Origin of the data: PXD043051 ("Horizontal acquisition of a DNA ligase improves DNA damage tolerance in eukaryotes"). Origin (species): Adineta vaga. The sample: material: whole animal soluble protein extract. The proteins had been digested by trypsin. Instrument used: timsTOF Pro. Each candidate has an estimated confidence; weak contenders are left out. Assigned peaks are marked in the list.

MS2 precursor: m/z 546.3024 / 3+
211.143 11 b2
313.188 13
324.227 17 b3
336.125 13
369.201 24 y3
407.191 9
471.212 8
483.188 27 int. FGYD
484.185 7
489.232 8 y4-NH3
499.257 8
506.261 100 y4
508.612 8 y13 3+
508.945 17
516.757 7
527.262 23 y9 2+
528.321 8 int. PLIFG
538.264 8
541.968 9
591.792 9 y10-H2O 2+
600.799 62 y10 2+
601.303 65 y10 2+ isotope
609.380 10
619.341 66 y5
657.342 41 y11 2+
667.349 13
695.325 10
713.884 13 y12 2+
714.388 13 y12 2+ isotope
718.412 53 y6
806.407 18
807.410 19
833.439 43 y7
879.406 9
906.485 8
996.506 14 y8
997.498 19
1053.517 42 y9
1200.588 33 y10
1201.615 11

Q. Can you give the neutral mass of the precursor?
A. 1635.885 Da, obtained as 3 × (m/z − 1.00728).

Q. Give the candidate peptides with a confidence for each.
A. IPLIFGYDVIHGHR, 99%